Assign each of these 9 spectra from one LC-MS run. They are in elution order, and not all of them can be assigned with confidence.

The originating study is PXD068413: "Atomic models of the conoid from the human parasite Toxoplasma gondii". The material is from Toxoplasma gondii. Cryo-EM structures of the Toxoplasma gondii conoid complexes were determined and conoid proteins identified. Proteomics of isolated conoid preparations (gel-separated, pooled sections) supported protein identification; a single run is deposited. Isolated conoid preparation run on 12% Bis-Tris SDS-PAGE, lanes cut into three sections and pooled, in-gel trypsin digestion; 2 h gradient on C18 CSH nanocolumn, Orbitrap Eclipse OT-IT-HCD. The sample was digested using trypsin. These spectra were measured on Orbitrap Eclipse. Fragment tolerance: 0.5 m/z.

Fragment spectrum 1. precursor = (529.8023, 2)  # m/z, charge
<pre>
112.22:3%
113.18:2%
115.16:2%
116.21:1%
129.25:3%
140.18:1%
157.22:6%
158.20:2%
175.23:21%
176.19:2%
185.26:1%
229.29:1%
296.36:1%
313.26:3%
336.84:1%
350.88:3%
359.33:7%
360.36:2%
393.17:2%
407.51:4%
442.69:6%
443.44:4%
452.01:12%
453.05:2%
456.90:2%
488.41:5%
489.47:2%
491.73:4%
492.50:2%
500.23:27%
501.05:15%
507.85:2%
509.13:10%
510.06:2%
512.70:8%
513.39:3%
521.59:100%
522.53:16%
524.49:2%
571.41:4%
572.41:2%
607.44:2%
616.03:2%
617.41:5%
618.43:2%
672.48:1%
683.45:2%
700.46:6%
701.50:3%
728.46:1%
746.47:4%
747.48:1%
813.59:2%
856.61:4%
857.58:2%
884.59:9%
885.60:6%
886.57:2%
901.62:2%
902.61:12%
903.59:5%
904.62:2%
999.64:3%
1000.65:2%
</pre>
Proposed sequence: NSALGKEIAR (low)
Interpreted peaks:
m/z 157.22: y1-18
m/z 175.23: y1
m/z 359.33: y3
m/z 360.36: y3 iso1
m/z 488.41: y4
m/z 571.41: b6
m/z 572.41: b6 iso1
m/z 700.46: b7
m/z 701.50: b7 iso1
m/z 813.59: b8
m/z 856.61: a9
m/z 884.59: b9
m/z 885.60: b9 iso1

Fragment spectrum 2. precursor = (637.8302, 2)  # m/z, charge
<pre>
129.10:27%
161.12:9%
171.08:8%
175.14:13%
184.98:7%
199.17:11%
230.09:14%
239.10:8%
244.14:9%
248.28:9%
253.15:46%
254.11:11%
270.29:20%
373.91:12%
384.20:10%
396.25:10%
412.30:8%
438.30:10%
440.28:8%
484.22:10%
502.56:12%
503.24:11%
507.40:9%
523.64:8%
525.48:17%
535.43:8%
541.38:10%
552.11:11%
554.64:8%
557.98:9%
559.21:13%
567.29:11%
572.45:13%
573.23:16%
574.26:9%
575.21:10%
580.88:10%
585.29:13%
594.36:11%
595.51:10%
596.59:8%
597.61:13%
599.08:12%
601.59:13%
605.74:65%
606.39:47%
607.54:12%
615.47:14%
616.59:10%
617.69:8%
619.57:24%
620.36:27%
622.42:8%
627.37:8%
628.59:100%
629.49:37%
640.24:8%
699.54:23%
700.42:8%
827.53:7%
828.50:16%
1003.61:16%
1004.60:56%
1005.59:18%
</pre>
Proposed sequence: ATAGM(+15.99)KPEVAGAR (low)
Interpreted peaks:
m/z 175.14: y1
m/z 244.14: b3
m/z 559.21: b6-17
m/z 585.29: y6-17
m/z 628.59: parent-18^2
m/z 699.54: y7
m/z 700.42: y7 iso1
m/z 827.53: y8

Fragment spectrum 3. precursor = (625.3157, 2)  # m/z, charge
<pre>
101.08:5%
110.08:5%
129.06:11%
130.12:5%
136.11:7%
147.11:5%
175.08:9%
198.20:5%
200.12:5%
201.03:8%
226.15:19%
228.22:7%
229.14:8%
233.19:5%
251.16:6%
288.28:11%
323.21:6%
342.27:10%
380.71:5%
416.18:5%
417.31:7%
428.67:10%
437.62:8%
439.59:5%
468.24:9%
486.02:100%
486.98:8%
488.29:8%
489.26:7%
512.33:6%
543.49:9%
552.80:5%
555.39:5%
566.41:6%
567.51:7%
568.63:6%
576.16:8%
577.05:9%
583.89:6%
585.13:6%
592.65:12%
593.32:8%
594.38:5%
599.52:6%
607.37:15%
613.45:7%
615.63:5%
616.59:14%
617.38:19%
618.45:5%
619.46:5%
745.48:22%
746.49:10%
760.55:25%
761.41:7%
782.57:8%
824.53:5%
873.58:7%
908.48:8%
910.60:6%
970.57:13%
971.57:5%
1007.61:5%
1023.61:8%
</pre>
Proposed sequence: unknown

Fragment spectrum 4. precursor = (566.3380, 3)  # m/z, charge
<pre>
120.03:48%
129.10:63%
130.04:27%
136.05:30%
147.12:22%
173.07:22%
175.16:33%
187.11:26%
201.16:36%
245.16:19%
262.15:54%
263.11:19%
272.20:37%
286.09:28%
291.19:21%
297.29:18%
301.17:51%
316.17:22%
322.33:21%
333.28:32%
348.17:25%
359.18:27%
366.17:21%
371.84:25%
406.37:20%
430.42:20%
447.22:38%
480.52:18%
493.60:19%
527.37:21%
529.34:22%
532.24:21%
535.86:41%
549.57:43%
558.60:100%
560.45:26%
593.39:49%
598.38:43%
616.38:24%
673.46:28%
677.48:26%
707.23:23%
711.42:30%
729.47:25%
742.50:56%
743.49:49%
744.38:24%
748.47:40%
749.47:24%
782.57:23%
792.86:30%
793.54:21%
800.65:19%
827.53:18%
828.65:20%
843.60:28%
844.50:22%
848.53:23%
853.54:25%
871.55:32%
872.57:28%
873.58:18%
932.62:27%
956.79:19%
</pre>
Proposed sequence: none found

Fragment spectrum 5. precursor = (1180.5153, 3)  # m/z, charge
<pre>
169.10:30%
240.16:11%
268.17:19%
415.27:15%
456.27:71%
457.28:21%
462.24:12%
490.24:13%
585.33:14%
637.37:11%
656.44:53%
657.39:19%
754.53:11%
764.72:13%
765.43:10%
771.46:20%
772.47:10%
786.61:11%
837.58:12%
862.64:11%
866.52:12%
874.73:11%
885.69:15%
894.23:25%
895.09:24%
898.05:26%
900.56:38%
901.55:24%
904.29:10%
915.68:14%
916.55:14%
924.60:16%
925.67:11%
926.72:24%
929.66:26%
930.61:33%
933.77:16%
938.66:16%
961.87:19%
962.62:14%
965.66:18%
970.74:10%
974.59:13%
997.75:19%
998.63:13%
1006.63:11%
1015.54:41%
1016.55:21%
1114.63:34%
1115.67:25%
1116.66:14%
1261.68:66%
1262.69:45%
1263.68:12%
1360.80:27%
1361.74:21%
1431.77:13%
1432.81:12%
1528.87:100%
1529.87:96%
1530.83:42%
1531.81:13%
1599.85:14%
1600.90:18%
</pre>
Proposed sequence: unidentified

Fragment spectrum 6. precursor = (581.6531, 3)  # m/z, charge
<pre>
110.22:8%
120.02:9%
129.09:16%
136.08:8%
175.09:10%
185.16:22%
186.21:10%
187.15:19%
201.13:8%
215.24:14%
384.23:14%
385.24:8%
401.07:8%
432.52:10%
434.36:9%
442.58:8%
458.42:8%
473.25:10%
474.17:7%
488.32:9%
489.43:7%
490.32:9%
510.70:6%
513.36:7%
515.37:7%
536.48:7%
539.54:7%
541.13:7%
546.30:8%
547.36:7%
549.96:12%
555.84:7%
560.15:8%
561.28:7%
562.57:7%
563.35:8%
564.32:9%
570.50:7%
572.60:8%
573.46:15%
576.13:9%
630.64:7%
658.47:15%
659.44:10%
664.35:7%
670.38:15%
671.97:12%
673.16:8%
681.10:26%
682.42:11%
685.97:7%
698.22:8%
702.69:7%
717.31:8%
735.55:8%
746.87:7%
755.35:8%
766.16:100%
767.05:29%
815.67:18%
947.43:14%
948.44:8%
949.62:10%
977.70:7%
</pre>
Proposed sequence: none found

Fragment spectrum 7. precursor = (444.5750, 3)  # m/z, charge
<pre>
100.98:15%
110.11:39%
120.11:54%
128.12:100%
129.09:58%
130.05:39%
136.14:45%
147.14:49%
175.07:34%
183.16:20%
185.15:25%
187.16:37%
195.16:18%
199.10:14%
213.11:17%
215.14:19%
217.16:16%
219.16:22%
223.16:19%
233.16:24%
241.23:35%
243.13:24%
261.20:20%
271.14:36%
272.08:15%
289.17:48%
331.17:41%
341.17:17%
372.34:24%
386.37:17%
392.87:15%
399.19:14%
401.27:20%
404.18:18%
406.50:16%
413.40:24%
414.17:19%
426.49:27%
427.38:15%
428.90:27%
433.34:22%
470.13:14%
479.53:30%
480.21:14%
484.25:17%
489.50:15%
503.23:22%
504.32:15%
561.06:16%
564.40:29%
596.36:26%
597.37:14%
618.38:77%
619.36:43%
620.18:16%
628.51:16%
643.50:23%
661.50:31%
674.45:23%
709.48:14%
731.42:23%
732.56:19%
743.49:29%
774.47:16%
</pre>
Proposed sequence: no reliable match

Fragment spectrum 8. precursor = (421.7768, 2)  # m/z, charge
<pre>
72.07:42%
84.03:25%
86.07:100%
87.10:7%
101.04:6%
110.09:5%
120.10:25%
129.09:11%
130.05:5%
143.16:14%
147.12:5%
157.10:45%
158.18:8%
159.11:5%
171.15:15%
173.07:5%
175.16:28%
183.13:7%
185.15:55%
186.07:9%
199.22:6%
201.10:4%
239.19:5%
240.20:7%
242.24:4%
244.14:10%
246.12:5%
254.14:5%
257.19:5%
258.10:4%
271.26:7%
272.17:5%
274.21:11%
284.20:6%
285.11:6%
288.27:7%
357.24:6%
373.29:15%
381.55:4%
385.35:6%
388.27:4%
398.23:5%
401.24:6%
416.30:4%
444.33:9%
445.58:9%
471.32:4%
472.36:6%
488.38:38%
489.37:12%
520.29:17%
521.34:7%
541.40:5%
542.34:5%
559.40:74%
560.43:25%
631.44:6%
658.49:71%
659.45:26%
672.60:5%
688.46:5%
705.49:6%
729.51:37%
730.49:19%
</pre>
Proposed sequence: LAVASLLR (very high)
PTMs: none; Bonds covered: 7 of 7; Protein match: Uncharacterized protein (TGME49_223780, S8GEN9); Order not fixed by the main ion series: none
Interpreted peaks:
m/z 72.07: immonium V
m/z 157.10: a2
m/z 175.16: y1
m/z 185.15: b2
m/z 284.20: b3
m/z 288.27: y2
m/z 401.24: y3
m/z 471.32: y4-17
m/z 488.38: y4
m/z 489.37: y4 iso1
m/z 541.40: y5-18
m/z 559.40: y5
m/z 560.43: y5 iso1
m/z 658.49: y6
m/z 659.45: y6 iso1
m/z 729.51: y7
m/z 730.49: y7 iso1

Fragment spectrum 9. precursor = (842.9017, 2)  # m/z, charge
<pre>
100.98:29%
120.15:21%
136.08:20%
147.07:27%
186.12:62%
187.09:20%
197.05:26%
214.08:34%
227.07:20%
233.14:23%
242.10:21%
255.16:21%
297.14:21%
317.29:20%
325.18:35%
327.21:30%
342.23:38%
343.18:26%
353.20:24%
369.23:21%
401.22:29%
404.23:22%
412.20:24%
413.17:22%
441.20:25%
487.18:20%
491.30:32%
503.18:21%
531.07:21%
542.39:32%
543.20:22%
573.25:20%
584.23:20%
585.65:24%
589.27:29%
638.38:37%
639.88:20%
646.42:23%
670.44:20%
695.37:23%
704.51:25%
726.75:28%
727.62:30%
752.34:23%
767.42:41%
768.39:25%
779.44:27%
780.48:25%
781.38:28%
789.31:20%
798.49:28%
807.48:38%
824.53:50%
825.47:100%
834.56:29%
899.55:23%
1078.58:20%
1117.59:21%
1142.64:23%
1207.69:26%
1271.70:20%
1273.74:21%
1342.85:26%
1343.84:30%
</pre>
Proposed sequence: no peptide assigned